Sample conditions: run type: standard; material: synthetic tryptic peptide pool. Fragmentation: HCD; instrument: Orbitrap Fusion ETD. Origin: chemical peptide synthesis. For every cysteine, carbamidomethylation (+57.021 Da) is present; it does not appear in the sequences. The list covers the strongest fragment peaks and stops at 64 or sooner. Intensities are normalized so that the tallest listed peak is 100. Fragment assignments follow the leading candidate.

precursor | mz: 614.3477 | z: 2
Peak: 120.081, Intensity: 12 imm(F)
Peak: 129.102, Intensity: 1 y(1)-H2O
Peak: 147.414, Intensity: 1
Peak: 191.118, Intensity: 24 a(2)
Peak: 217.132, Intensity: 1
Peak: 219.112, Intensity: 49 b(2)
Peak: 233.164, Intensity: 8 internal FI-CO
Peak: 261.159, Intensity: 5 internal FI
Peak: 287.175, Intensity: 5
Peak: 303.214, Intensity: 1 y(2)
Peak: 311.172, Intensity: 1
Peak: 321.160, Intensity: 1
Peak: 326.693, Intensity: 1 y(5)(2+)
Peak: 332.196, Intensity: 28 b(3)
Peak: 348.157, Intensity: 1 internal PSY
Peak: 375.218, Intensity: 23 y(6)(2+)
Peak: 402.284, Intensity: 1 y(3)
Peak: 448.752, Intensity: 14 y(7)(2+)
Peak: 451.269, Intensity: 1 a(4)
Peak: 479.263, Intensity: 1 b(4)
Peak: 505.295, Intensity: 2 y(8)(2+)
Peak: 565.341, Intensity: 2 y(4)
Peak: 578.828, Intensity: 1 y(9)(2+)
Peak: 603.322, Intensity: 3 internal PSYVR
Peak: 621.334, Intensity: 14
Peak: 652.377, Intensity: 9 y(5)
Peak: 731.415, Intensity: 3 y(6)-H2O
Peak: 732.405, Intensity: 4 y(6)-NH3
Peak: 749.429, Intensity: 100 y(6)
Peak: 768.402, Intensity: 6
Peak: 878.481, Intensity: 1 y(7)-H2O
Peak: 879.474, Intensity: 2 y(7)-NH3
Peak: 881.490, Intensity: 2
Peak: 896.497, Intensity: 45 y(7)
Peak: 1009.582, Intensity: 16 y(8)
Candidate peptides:
1) AFIFPSYVRK: confident
Modifications: none
Chemical formula: C61H90N14O13
Monoisotopic mass: 1226.6812 Da
Share of listed intensity explained: 92%
Cleavages seen: 8 of 9
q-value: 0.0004
Neutral mass: 1226.681 Da
Order not fixed by the main ion series: R9-K10